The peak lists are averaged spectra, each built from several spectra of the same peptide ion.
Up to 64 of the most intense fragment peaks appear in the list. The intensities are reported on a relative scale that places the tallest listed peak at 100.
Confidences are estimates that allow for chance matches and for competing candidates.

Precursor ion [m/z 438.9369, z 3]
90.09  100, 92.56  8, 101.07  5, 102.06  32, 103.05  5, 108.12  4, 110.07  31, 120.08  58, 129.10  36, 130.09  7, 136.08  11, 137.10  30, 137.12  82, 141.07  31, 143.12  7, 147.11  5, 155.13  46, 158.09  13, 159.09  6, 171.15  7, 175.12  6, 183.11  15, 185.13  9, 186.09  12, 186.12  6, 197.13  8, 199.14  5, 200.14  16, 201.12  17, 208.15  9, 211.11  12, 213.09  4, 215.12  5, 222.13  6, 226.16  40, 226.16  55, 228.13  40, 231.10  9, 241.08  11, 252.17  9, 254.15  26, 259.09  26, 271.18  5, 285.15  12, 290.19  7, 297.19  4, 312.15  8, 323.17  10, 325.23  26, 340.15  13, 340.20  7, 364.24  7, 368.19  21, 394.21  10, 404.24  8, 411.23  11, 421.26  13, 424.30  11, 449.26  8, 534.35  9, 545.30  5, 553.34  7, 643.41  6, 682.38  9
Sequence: LK(+8)NLGVEEVVAK(+8)
Conf.: very strong, 98%
Modifications: a heavy SILAC label on K2 and a heavy SILAC label on K12 | Molecular formula: C46[13C]12H103N11[15N]4O18 | Calculated monoisotopic mass: 1313.7889 Da | Explained intensity: 27% | Cleavages seen: 8 of 11 | From protein: Putative monooxygenase YdhR (ydhR, P0ACX3) | Taxon: Escherichia coli | Order taken from the database: L1-N3, L4-G5
Peak assignments:
102.06,Imm-E
137.12,y1-H2O
155.13,y1
208.15,y2-H2O
226.16,y2
325.23,y3
364.24,b3
424.30,y4
534.35,b5
553.34,y5
682.38,y6

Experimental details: Taxonomy: Escherichia coli. Fragmentation method: HCD.